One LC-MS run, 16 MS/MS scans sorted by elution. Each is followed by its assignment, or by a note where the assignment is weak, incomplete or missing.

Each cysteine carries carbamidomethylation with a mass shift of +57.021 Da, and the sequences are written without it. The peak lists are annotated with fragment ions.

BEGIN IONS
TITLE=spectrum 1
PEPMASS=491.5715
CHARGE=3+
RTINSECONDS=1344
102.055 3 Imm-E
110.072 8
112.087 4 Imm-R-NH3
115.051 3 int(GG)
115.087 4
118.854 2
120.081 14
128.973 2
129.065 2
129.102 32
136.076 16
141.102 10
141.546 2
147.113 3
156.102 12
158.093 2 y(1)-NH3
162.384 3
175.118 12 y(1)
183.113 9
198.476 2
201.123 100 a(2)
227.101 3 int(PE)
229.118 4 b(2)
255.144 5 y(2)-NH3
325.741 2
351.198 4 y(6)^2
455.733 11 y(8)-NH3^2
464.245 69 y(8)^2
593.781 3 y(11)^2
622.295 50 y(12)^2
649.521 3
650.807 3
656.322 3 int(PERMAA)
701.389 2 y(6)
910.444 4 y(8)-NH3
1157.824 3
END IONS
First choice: DIGGSDPERMAAPR as its M+1 isotope
Confidence: probable
Alternative assignments: none close
Backbone bonds with an ion: 5 of 13 | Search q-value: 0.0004 | Precursor neutral mass: 1471.693 Da (M+1 peak)

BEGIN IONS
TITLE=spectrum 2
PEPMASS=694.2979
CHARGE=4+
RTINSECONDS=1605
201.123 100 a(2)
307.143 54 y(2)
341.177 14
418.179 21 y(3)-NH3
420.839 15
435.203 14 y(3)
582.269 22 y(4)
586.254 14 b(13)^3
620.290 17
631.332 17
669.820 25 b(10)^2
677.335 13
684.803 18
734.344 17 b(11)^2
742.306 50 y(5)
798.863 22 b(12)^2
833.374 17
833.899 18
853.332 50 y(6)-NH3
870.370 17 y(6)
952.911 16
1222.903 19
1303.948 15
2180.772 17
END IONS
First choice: DLSYKDRHWHEECFQCFQCK as its M+1 isotope
Confidence: probable
Alternative assignments: none close
Backbone bonds with an ion: 9 of 19 | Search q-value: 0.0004 | Taxon: Salmo salar | Precursor neutral mass: 2773.162 Da (M+1 peak)

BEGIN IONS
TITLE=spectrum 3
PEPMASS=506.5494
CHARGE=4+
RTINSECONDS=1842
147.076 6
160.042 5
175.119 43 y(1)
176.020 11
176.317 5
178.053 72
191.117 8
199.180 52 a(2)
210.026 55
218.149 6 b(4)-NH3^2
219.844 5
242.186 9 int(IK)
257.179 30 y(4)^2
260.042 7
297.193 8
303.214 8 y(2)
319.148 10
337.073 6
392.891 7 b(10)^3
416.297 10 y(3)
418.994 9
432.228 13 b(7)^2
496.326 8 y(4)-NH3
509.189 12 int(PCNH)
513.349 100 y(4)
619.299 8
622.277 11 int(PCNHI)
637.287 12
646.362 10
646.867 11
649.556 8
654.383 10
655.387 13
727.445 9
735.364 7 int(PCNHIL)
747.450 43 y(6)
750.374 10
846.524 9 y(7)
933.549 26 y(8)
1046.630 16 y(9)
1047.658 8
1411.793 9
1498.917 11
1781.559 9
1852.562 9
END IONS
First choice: IIKPCNHILSVSFPIKR as its M+1 isotope
Confidence: secure
Alternative assignments: none close
Backbone bonds with an ion: 9 of 16 | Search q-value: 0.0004 | Precursor neutral mass: 2022.168 Da (M+1 peak)

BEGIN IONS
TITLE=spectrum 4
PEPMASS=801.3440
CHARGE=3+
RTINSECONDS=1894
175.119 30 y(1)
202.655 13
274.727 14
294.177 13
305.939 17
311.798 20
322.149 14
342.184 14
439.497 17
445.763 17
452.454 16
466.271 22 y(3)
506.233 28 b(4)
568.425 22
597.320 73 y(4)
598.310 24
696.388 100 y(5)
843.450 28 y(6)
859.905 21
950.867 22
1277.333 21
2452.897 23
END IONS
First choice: DAYRLCM(ox)QDDCNFVMYKR as its M+1 isotope
Confidence: probable
Alternative assignments: none close
Backbone bonds with an ion: 6 of 17 | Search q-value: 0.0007 | Taxon: Salmo salar | Precursor neutral mass: 2401.010 Da (M+1 peak)

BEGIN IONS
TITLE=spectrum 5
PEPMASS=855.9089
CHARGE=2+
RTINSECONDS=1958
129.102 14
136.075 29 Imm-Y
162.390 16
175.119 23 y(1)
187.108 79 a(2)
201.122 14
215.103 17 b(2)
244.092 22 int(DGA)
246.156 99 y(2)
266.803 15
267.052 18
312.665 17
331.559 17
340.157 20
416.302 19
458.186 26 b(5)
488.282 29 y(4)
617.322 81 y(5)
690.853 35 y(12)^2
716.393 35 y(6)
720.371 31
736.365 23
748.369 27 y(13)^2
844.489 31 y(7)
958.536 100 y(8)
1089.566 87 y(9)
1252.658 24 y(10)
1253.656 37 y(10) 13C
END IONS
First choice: DVDGAYMNKVELEAR as its M+1 isotope
Confidence: secure
Alternative assignments: none close
Backbone bonds with an ion: 11 of 14 | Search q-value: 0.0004 | Taxon: Salmo salar | Precursor neutral mass: 1709.803 Da (M+1 peak)

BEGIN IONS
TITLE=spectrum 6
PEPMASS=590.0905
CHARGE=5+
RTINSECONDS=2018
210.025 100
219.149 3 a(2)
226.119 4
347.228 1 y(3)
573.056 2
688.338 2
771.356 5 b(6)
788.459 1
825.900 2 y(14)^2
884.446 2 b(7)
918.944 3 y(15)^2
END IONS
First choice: FVIHCNIPQWGSEKCEDQLEKTVK as its M+1 isotope
Confidence: uncertain
Alternative assignments: none close
Precursor neutral mass: 2945.416 Da (M+1 peak)

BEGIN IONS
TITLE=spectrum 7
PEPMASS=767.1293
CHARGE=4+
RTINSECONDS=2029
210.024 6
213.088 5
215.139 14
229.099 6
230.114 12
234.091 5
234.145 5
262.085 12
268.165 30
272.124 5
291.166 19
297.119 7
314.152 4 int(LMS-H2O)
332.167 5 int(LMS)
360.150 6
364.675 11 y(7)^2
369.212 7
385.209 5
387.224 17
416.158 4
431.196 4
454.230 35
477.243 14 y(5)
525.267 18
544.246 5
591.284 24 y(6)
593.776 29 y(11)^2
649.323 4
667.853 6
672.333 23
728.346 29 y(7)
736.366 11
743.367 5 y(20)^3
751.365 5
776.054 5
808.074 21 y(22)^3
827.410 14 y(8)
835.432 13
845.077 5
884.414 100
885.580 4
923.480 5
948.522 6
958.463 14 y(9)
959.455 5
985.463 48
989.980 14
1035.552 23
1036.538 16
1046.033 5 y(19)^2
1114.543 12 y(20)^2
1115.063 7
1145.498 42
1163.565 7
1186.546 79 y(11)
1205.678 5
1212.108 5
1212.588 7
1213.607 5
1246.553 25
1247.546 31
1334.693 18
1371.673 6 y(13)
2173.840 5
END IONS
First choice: VTQGQEPPHLMSLFQGKPMMVHNGGTSR as its M+1 isotope
Confidence: probable
Alternative assignments: none close
Backbone bonds with an ion: 10 of 27 | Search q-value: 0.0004 | Taxon: Salmo salar | Precursor neutral mass: 3064.488 Da (M+1 peak)

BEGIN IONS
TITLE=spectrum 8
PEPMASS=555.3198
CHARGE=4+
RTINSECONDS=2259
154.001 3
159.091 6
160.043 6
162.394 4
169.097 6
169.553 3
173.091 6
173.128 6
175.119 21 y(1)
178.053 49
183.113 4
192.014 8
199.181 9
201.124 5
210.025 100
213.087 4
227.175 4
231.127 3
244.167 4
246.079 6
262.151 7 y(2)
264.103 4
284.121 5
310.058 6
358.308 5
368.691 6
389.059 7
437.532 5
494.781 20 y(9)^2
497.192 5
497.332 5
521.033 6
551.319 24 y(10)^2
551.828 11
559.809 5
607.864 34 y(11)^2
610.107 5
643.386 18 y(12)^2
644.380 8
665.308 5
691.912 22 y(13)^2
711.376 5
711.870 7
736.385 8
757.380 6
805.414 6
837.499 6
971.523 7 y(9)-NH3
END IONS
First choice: VGQKHGLDPAIIAGIISRESR as its M+1 isotope
Confidence: probable
Alternative assignments: none close
Backbone bonds with an ion: 7 of 20 | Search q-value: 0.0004 | Precursor neutral mass: 2217.250 Da (M+1 peak)

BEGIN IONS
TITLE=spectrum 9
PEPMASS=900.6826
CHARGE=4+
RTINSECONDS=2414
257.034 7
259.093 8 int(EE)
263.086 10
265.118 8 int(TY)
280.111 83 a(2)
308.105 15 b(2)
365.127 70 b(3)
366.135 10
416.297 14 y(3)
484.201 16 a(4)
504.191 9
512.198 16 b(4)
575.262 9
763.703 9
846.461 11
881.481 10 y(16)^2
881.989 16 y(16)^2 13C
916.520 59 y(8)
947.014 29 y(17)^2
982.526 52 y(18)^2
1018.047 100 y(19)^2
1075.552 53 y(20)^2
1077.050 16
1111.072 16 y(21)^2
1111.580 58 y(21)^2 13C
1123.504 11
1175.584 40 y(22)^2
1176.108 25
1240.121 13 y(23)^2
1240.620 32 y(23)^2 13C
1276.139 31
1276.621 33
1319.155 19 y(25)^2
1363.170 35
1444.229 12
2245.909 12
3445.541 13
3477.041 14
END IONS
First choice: CFGFVTYSSAEEADAAMAARPHVVDGTNVELKR as its M+1 isotope
Confidence: probable
Alternative assignments: none close
Backbone bonds with an ion: 14 of 32 | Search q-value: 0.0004 | Precursor neutral mass: 3598.701 Da (M+1 peak)

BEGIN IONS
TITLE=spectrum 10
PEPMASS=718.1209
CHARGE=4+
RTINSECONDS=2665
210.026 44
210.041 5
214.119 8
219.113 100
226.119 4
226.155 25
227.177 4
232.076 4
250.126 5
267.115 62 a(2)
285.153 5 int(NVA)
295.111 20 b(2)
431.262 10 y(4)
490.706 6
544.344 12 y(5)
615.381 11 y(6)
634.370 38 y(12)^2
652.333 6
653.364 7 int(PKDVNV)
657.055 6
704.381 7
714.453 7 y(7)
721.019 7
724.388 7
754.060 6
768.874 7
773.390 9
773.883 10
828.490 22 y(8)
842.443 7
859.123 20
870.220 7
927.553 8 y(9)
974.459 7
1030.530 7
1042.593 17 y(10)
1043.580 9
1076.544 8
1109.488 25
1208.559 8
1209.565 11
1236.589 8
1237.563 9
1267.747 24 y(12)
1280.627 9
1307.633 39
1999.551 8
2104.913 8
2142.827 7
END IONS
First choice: YMACCLLYRGDVVPKDVNVAIGNIK as its M+1 isotope
Confidence: probable
Alternative assignments: none close
Backbone bonds with an ion: 9 of 24 | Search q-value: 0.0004 | Taxon: Salmo salar | Precursor neutral mass: 2868.454 Da (M+1 peak)

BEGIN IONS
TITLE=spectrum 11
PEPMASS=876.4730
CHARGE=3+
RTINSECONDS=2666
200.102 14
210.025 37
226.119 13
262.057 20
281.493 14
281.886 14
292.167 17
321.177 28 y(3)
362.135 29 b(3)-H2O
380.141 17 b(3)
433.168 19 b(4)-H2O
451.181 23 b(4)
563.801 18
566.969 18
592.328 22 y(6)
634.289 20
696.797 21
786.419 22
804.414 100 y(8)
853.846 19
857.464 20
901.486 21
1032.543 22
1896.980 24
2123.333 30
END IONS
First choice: ESYAIYVYKVLKQVHPDTGISSK as its M+2 isotope
Confidence: uncertain
Alternative assignments: none close
Precursor neutral mass: 2626.397 Da (M+2 peak)

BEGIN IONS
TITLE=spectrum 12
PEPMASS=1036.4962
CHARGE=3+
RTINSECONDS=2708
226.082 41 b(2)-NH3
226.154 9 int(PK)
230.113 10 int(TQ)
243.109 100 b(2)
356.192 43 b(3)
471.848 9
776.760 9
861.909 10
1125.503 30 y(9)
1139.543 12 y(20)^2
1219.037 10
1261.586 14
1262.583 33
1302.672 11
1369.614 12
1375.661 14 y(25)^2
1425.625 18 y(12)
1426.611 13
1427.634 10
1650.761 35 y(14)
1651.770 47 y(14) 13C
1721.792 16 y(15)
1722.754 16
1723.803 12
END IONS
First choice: NQITQSGVQVDVDAPKGQDMSLVMEEMR as its M+2 isotope
Confidence: probable
Alternative assignments: none close
Backbone bonds with an ion: 7 of 27 | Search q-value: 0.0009 | Taxon: Salmo salar | Precursor neutral mass: 3106.467 Da (M+2 peak)

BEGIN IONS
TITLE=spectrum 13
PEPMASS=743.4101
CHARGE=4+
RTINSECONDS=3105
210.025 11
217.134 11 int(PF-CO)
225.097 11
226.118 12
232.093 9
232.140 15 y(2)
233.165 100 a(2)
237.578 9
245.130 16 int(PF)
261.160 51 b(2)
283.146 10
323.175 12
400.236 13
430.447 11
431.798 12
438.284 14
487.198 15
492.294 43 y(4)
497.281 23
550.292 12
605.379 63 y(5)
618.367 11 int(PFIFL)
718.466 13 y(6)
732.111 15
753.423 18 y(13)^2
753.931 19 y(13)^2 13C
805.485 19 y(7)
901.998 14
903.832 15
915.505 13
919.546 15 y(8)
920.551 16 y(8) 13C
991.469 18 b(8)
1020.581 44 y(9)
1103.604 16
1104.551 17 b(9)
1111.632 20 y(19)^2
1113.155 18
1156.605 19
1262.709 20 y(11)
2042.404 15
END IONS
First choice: LFYADHPFIFLVKDNKTNSILFIGR as its M+2 isotope
Confidence: secure
Alternative assignments: none close
Backbone bonds with an ion: 13 of 24 | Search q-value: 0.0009 | Precursor neutral mass: 2969.611 Da (M+2 peak)

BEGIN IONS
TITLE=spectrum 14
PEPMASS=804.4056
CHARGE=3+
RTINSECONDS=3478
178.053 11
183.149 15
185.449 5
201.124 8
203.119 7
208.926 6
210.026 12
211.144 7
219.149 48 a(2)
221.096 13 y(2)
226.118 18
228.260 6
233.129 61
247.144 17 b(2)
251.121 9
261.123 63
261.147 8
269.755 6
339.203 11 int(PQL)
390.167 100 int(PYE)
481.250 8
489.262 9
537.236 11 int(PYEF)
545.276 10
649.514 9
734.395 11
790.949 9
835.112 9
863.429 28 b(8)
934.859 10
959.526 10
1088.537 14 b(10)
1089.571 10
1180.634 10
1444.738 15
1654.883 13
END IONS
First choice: FVSTKGNEPQLLEPIPYEFMA as its M+1 isotope
Confidence: probable
Alternative assignments: none close
Backbone bonds with an ion: 4 of 20 | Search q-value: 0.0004 | Precursor neutral mass: 2410.195 Da (M+1 peak)

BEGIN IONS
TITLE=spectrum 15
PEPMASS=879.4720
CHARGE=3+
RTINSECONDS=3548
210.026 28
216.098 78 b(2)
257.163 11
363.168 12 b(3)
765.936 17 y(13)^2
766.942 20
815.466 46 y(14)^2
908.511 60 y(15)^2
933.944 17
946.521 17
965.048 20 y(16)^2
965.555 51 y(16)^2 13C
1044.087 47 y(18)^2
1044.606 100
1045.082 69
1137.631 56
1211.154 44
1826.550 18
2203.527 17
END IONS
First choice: TNFWGTLWVCHALLPLLRPNAR as its M+1 isotope
Confidence: favoured
Alternative assignments: TNFWGTLWVCHALIPLLRPNAR as its M+1 isotope (outside chance)
Mass alone cannot separate the I and L versions.
Precursor neutral mass: 2635.394 Da (M+1 peak)

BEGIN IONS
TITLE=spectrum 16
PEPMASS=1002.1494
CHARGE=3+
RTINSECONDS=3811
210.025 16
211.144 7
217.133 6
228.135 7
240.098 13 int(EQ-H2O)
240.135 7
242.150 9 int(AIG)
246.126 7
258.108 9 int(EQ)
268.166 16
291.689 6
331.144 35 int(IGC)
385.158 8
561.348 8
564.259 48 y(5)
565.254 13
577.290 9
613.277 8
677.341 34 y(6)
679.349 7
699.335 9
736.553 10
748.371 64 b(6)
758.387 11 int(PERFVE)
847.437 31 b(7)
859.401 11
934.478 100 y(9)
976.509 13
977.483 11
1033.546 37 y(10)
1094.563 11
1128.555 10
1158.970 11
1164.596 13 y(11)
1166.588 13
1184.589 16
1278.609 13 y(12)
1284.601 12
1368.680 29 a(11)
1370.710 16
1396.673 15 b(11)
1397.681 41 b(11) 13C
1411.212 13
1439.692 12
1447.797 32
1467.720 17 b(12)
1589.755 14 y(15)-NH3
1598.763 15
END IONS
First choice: AFPERFVECFIAEQNMVSVAIGCATR as its M+2 isotope
Confidence: probable
Alternative assignments: none close
Backbone bonds with an ion: 10 of 25 | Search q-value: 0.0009 | Precursor neutral mass: 3003.426 Da (M+2 peak)

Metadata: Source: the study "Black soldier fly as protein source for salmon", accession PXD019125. Derived from Salmo salar. Sample conditions: material: skin mucus; time: 7 weeks of feeding. Proteins were subjected to digestion with trypsin. MS/MS on Q Exactive, fragmentation by HCD.